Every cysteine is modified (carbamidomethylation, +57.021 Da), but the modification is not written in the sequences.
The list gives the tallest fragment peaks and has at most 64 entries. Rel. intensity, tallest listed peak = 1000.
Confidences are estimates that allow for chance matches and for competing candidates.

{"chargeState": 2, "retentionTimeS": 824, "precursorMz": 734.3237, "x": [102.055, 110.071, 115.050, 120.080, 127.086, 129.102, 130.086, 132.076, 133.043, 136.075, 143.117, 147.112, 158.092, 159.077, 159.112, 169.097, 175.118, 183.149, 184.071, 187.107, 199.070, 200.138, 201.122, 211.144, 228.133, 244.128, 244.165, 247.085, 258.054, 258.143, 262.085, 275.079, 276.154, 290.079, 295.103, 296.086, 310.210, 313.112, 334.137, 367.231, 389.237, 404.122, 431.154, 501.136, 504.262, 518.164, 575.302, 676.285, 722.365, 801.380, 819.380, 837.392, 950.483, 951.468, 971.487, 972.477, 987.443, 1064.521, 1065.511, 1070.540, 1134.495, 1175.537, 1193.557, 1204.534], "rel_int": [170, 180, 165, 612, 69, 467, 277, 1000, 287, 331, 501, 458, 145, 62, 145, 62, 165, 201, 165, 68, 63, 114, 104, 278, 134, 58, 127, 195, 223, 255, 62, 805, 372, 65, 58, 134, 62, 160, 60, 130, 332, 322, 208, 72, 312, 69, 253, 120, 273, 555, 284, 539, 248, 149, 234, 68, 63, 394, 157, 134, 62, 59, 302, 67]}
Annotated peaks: y1 (147.112) | y2 (276.154) | y3 (389.237) | y4 (504.262) | y5 (575.302) | y6 (722.365) | y7 (837.392) | y8 (950.483) | y9 (1064.521) | y10 (1193.557) | b2 (275.079) | b3 (404.122) | b4 (518.164) | y1-H2O (129.102) | y1-NH3 (130.086) | y2-H2O (258.143) | y7-H2O (819.380) | y10-H2O (1175.537) | b2-NH3 (258.054) | b4-NH3 (501.136) | a2 (247.085) | internal NL-CO (200.138) | internal NL (228.133) | internal CE-CO (262.085) | internal CE (290.079) | internal S[Formyl]FA (334.137) | imm(E) (102.055) | imm(F) (120.080) | imm(C(cam)) (133.043)
Interpretation: NCENLS[Formyl]FADIEK 0.90
Mods: formylation on S6 | Monoisotopic mass: 1466.6348 Da | Bonds covered: 10 of 11 | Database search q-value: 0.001 | From protein: Dihydrolipoyllysine-residue succinyltransferase component of 2-oxoglutarate dehydrogenase complex, mitochondrial (odhB, Q869Y7) | Position in protein: 320-331 | Species: Dictyostelium discoideum | Residues whose order the peaks leave open: N1-C2

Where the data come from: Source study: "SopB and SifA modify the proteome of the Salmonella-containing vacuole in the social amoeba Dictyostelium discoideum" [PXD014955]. Organisms in this study: Dictyostelium discoideum and Salmonella enterica subsp. enterica serovar Typhimurium str. 14028S. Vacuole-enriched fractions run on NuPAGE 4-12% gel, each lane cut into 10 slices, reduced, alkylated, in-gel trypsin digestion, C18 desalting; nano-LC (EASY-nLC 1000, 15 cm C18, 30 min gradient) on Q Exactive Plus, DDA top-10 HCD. Digestion was done with trypsin. The data were collected using HCD fragmentation.